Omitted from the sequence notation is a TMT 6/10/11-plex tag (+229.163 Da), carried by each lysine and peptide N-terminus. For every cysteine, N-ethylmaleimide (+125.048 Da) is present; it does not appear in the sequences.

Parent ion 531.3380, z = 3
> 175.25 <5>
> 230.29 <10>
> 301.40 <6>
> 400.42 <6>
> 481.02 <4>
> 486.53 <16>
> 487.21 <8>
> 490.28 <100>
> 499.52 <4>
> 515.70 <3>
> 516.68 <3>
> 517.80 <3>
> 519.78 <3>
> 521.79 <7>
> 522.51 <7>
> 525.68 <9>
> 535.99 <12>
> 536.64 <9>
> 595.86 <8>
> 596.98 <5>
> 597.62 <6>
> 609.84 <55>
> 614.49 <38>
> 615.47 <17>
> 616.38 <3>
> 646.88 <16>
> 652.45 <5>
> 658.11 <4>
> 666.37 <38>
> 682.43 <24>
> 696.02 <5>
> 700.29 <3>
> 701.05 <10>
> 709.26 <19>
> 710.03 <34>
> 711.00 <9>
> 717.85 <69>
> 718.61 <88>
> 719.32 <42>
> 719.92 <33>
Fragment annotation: 175.25 (y(1)), 522.51 (y(4)), 490.28 (y(6)^2), 646.88 (y(9)^2), 301.40 (b(1)), 400.42 (b(2)), 499.52 (b(3)), 614.49 (b(4)), 486.53 (b(5)^2), 535.99 (b(6)^2), 609.84 (b(7)^2), 666.37 (b(8)^2), 525.68 (precursor-H2O^3), 615.47 (b(4) 13C)
Rank 1: AVVDKVFLSR 0.99
PTMs: only the fixed ones
Precursor mass error: +3.7 ppm
Intensity explained: 44%
Cleavages seen: 9 of 9
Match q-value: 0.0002
From protein: ATP-binding cassette sub-family D member 3 (Abcd3, P55096)
Protein positions: 57-66
Precursor neutral mass: 1590.992 Da

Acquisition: The biological source of the sample is Mus musculus. Protease used: trypsin. Spectra from LTQ Orbitrap Velos, fragmentation method CID. Low-resolution MS/MS; allow 0.5 m/z on fragment masses.